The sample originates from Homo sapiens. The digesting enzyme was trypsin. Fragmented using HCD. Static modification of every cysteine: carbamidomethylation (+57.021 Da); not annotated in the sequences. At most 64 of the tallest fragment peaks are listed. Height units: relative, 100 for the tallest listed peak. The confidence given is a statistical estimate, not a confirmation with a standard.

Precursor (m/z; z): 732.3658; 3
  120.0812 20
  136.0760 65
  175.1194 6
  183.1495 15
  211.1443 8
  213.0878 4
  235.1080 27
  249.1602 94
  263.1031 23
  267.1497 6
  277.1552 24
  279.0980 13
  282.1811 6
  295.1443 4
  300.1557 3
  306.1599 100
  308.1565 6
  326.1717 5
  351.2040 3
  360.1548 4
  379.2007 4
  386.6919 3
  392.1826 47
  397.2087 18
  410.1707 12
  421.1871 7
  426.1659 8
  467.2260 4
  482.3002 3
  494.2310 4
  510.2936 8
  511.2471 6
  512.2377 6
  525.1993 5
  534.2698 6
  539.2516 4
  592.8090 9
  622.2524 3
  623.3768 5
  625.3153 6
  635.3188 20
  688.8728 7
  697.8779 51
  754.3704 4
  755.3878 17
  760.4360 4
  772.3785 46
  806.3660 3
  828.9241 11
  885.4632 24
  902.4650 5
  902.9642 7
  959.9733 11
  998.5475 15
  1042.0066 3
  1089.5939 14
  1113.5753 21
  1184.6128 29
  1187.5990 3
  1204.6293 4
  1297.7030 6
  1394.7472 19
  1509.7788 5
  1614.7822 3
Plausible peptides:
#1 LYDFFDPIADLIHTIDMR (prob. 0.99)
Chemical formula: C102H151N23O29S
Intensity explained: 92%
Protein's organism: Homo sapiens
Observed mass: 2194.076 Da
Annotated peaks: {"Imm-F": 120.08, "Imm-Y": 136.08, "y1+": 175.12, "int(PI-CO)": 183.15, "int(PI)": 211.14, "int(DP)": 213.09, "int(DF-CO)": 235.11, "a2+": 249.16, "int(DF)": 263.10, "int(FF-CO)": 267.15, "b2+": 277.16, "int(YD)": 279.10, "int(PIA)": 282.18, "int(FF)": 295.14, "int(IAD)": 300.16, "y2+": 306.16, "int(DPI)": 326.17, "int(FDP)": 360.15, "y6++": 386.69, "b3+": 392.18, "int(DPIA)": 397.21, "int(DFF)": 410.17, "y3+": 421.19, "int(YDF)": 426.17, "int(HTID)": 467.23, "int(PIADL)": 510.29, "int(DFFD)": 525.20, "y4+": 534.27, "b4+": 539.25, "y10++": 592.81, "int(PIADLI)": 623.38, "y5+": 635.32, "y12-H2O++": 688.87, "y12++": 697.88, "y6-H2O+": 754.37, "y13++": 755.39, "y6+": 772.38, "y14++": 828.92, "y7+": 885.46, "y15++": 902.47, "y15++ iso1": 902.96, "y16++": 959.97, "y8+": 998.55, "y9+": 1113.58, "y10+": 1184.61, "y11+": 1297.70, "y12+": 1394.75, "y13+": 1509.78}